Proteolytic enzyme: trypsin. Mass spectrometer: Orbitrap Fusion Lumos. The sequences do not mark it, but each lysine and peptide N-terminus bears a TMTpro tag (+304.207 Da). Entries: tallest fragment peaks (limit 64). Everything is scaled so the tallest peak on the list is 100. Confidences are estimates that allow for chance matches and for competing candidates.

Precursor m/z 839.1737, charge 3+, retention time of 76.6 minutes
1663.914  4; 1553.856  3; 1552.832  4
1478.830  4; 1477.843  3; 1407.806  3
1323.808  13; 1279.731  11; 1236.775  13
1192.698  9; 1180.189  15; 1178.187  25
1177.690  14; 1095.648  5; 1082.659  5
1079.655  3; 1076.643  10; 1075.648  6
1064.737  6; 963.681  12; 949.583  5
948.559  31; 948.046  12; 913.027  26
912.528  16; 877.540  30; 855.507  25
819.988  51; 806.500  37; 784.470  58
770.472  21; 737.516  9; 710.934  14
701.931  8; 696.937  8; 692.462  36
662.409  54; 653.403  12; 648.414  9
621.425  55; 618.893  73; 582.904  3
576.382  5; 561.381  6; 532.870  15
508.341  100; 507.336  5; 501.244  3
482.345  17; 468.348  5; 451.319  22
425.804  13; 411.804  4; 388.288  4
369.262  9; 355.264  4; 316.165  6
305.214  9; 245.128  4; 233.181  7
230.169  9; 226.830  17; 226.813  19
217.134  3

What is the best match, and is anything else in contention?
#1 KLLTGDSPFAANALGK (0.99)

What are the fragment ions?
217.134 int PF-CO; 245.128 int PF; 305.214 cleaved tag; 316.165 int PFA; 369.262 b(1)^2; 425.804 b(2)^2; 451.319 y(1); 482.345 b(3)^2; 501.244 int PFAAN; 508.341 y(2); 532.870 b(4)^2; 561.381 b(5)^2; 618.893 b(6)^2; 621.425 y(3); 653.403 b(7)-H2O^2; 662.409 b(7)^2; 692.462 y(4); 701.931 b(8)-H2O^2; 710.934 b(8)^2; 737.516 b(1); 784.470 b(9)^2; 806.500 y(5); 819.988 b(10)^2; 855.507 b(11)^2; 877.540 y(6); 912.528 b(12)^2; 913.027 b(12)^2+i; 948.046 b(13)^2; 963.681 b(3); 1064.737 b(4); 1095.648 y(8); 1192.698 y(9); 1236.775 b(6); 1279.731 y(10); 1323.808 b(7); 1552.832 y(13)

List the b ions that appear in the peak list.
b1, b2, b3, b4, b5, b6, b7, b8, b9, b10, b11, b12 and b13.